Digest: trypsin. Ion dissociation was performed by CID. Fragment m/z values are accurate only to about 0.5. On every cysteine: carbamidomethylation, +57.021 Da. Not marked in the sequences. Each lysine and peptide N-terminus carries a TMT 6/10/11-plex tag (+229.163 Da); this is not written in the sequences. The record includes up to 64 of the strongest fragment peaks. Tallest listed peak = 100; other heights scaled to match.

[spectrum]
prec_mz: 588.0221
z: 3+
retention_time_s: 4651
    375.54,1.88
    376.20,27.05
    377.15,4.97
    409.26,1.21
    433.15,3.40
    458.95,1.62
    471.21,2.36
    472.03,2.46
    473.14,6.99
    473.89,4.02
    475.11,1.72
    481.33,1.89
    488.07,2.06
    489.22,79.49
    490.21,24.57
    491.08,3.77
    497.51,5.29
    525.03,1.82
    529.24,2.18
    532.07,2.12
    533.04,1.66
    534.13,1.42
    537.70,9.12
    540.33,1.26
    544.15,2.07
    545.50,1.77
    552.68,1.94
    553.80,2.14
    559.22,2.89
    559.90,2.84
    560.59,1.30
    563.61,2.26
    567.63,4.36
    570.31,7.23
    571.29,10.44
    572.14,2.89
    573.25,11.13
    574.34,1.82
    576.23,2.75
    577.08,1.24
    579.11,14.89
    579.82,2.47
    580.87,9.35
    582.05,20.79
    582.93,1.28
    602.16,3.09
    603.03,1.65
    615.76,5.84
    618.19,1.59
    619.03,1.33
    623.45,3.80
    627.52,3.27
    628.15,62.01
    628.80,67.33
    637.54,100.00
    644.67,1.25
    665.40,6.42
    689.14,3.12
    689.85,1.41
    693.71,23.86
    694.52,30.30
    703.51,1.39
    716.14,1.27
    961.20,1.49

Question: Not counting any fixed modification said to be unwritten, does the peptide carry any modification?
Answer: No reportable modification.

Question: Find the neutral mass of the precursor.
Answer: From (m/z − 1.00728) × 3 we get 1761.044 Da.

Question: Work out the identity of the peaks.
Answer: y1 (376.20), y2 (489.22), b3 (570.31), b7++ (537.70), b8++ (580.87), b9++ (637.54), b4-H2O (665.40), b9-H2O++ (628.15), b10++ or y10-H2O++ (693.71), parent-H2O+++ (582.05), y1 iso1 (377.15), y2 iso1 (490.21)

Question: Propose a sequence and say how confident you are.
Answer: EPNLYVQSILK
P(correct): 99%

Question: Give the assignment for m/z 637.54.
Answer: You are looking at b9++ at m/z 637.54, which corresponds to the first 9 residues (EPNLYVQSI), charge 2+.

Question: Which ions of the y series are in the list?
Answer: y1 and y2.

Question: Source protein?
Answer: Ral GTPase-activating protein subunit beta (Ralgapb, Q8BQZ4), residues 111 to 121.